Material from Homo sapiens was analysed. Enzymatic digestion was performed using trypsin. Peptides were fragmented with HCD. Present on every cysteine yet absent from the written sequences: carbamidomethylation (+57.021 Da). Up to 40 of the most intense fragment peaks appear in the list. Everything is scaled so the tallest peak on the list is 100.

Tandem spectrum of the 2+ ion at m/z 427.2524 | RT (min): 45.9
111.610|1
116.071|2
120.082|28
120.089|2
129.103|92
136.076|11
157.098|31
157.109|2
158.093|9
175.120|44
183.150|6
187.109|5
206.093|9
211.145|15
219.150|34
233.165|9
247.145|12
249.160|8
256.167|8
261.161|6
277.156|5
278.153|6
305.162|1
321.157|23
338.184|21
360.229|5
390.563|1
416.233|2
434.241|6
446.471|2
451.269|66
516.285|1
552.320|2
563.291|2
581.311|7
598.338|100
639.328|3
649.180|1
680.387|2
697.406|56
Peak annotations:
mz,ion
175.120,y1
338.184,y2
451.269,y3
598.338,y4
697.406,y5
157.098,b2
256.167,b3
157.109,y1-18
158.093,y1-17
321.157,y2-17
434.241,y3-17
581.311,y4-17
680.387,y5-17
129.103,a2
219.150,internal VF-28
233.165,internal FL-28
247.145,internal VF
249.160,internal LY-28
261.161,internal FL
277.156,internal LY
360.229,internal VFL
120.082,Imm-F
136.076,Imm-Y
Candidate sequences:
#1 GVVFLYR (likely, 80%)
Precursor neutral mass: 852.490 Da